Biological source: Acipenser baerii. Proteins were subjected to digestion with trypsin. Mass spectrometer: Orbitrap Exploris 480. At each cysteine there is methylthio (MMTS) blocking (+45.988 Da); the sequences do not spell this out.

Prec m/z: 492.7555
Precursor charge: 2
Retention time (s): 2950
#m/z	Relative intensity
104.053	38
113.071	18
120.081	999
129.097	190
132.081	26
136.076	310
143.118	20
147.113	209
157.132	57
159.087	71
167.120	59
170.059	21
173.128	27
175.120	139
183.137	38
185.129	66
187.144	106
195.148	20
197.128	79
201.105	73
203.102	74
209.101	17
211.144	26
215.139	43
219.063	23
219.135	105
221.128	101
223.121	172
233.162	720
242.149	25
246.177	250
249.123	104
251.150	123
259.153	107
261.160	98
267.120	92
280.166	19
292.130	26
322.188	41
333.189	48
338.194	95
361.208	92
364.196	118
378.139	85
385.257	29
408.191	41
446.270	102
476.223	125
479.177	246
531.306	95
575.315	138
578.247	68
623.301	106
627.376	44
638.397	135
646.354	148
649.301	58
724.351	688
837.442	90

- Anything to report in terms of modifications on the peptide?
  Negative.

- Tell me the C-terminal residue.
  Lysine, written K.

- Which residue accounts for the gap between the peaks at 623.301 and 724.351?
  Delta = 101.050; match: threonine (T) (residue mass 101.048).

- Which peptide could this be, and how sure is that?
  FITFDDVK
Estimated confidence: confident

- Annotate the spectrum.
  y1 147.113
y3 361.208
y5 623.301
y6 724.351
y7 837.442
b2 261.160
a2 233.162
internal IT-CO 187.144
internal IT-H2O 197.128
internal IT 215.139
internal TF-CO 221.128
internal TF 249.123
internal TFDD 479.177
F immonium 120.081

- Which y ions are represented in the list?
  y1, y3, y5, y6 and y7.

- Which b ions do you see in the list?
  b2.

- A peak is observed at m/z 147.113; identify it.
  The ion observed at m/z 147.113 is y1. It represents the last residue (K), charge 1+.